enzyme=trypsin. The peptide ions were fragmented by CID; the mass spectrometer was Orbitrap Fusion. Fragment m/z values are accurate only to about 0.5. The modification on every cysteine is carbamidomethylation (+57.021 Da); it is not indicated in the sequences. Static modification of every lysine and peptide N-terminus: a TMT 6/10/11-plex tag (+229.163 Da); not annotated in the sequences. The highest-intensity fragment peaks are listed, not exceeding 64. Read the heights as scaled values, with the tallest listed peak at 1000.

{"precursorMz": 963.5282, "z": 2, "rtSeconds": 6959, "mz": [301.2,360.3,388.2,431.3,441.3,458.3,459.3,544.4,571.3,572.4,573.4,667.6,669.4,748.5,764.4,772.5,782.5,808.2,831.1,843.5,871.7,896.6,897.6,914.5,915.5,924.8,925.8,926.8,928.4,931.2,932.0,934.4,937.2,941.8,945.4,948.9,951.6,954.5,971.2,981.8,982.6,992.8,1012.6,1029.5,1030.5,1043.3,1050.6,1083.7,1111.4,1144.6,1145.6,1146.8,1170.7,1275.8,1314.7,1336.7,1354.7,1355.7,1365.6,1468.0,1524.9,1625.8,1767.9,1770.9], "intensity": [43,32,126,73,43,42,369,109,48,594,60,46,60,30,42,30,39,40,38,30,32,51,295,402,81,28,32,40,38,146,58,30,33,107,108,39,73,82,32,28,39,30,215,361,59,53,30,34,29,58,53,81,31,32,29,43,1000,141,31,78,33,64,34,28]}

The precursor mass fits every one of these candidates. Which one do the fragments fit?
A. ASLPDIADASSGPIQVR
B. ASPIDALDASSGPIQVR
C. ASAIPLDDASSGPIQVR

C. b and y ion matches: 13 for A, 13 for B and 19 for C.

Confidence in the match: very high, 99%
Peak annotations: {"301.2": "b1", "360.3": "a2", "388.2": "b2", "431.3": "a3", "441.3": "b3-H2O", "459.3": "b3", "544.4": "a4", "572.4": "b4", "573.4": "b4 13C", "782.5": "b6", "843.5": "y8", "896.6": "y9-H2O", "897.6": "b7", "914.5": "y9", "915.5": "y9 13C", "954.5": "prec-H2O^2", "1012.6": "b8", "1029.5": "y10", "1030.5": "y10 13C", "1083.7": "b9", "1144.6": "y11", "1145.6": "y11 13C", "1170.7": "b10", "1314.7": "b12", "1336.7": "y13-H2O", "1354.7": "y13", "1355.7": "y13 13C", "1468.0": "y14", "1524.9": "b14", "1625.8": "y16"}